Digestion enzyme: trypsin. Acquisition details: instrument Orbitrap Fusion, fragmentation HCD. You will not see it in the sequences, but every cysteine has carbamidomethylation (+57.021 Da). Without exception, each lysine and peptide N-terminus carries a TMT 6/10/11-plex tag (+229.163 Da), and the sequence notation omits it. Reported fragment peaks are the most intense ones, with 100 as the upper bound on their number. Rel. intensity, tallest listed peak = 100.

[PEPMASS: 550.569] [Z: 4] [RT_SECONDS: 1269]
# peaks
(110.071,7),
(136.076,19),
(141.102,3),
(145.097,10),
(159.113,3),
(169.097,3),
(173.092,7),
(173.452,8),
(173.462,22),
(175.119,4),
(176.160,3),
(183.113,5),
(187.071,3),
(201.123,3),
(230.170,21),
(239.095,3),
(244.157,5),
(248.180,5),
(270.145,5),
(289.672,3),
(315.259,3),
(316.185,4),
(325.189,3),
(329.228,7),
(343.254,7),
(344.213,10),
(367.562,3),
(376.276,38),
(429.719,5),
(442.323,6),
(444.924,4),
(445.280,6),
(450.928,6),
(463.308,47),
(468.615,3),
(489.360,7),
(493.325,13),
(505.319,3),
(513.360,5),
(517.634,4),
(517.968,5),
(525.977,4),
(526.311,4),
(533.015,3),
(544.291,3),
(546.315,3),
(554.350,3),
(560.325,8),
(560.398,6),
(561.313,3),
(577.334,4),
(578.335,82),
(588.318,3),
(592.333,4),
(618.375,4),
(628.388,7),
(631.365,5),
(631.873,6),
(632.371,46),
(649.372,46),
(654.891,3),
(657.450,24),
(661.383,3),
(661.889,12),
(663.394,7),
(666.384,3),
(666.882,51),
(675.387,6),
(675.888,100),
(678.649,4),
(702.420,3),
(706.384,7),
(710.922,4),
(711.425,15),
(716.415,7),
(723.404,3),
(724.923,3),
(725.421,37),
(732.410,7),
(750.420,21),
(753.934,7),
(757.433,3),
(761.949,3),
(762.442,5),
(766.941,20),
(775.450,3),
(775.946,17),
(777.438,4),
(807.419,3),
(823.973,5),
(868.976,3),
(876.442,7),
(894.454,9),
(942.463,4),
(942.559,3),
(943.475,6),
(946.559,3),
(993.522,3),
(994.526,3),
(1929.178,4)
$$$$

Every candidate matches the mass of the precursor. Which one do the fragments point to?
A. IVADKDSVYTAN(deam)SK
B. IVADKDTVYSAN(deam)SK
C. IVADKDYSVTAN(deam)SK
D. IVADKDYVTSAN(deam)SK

Answer: C, IVADKDYSVTAN(deam)SK.

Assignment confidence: very high, 99%
Assigned peaks: 136.076 is imm. Y, 145.097 is internal TA-CO, 173.092 is internal TA, 183.113 is internal VT-H2O, 187.071 is internal AD, 201.123 is internal VT, 230.170 is tag ion, 289.672 is y3++, 315.259 is a1, 316.185 is y4-H2O++, 325.189 is y4++, 343.254 is b1, 376.276 is y1, 442.323 is b2, 463.308 is y2, 493.325 is b5++, 513.360 is b3, 546.315 is prec-NH3++++, 560.325 is y3-H2O, 561.313 is y3-NH3, 578.335 is y3, 588.318 is internal DKD, 628.388 is b4, 631.365 is y4-H2O, 632.371 is b7++, 649.372 is y4, 666.882 is b8-H2O++, 675.888 is b8++, 716.415 is b9-H2O++, 725.421 is b9++, 732.410 is y5-H2O, 750.420 is y5, 766.941 is b10-H2O++, 775.946 is b10++, 777.438 is y10-H2O++, 868.976 is b12++